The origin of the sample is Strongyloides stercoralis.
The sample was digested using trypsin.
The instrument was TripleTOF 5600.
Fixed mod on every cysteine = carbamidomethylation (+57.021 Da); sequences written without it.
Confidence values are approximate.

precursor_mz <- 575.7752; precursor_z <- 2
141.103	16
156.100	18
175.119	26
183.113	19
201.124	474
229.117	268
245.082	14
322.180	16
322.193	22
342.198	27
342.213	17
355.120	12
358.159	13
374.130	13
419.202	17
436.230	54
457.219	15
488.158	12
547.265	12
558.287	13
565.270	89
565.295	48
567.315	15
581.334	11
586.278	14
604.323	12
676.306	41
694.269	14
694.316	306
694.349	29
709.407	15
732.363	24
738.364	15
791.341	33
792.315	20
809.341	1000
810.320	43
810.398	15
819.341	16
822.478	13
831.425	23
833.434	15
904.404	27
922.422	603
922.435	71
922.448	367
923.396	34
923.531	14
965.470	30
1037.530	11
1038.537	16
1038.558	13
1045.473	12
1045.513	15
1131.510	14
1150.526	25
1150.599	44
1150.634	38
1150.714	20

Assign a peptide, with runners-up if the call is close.
DIIDEENFR, almost certain, 99%

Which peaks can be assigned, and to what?
y1	175.119
a2	201.124
b2	229.117
y2	322.193
b3	342.198
int IDE	358.159
y3-NH3	419.202
y3	436.230
int DEEN	488.158
y4-H2O	547.265
y4	565.270
b5	586.278
y5-H2O	676.306
y5	694.316
y6-H2O	791.341
y6-NH3	792.315
y6	809.341
y7-H2O	904.404
y7	922.422

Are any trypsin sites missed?
Missed sites: 0.

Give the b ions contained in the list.
b2, b3 and b5.